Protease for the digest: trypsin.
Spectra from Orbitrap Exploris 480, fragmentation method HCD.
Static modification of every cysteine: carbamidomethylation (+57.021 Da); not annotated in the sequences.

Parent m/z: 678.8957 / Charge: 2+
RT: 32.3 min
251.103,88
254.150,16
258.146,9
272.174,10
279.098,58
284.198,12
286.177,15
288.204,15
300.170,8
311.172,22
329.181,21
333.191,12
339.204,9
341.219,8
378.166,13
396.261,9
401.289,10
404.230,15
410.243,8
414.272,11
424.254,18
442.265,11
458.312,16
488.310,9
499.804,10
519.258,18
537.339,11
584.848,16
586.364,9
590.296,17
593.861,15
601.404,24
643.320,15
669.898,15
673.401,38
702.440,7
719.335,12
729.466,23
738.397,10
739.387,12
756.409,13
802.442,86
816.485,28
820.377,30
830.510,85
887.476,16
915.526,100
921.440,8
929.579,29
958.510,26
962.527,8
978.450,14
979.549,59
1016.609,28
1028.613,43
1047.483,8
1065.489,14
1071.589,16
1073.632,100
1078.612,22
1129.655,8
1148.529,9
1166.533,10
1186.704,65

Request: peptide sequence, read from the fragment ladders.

For precursor m/z 678.8957 and charge 2+: neutral mass 1355.777 Da.

From a start of water plus a proton (19.018), the y ions read from the C-terminal end:
y2 288.204: +269.186 = maybe L/I + R; order not shown
y3 401.289: +113.085 = L/I
y4 458.312: +57.023 = G
y5 586.364: +128.052 = Q
y6 673.401: +87.037 = S
y7 802.442: +129.041 = E
y8 915.526: +113.084 = L/I
y9 1028.613: +113.087 = L/I
y10 1129.655: +101.042 = T
Taking the last y ion from MH+ leaves 227.13 = maybe A + R, or L/I + N, or Q + V; order not shown

b fragments, read from the N-terminus, starting with one proton (1.007):
b ion 329.181: +328.174 = a gap of unknown composition
b ion 442.265: +113.084 = L/I

That gives (227.13 Da)TLLESQGL(269.186 Da); these steps do not settle the rest. Any L could be I.

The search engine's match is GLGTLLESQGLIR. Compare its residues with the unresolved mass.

GLG accounts for the 227.13 gap (calc. 227.127).
IR accounts for the 269.186 gap (calc. 269.185).
Peptide mass: 1355.777 Da (calculated).

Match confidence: 99%
Peaks accounted for: [(288.204, "y2"), (311.172, "b4-H2O"), (329.181, "b4"), (401.289, "y3"), (414.272, "a5"), (424.254, "b5-H2O"), (442.265, "b5"), (458.312, "y4"), (537.339, "b6-H2O"), (584.848, "y11-H2O 2+"), (586.364, "y5"), (669.898, "precursor-H2O 2+"), (673.401, "y6"), (802.442, "y7"), (915.526, "y8"), (1028.613, "y9"), (1129.655, "y10")]
Looks chimeric with: AVLGSVTQSLLLR (2+), giving b3 284.198, b4 341.219, y5 601.404, y6 729.466, y7 830.510, y8 929.579, y9 1016.609, y10 1073.632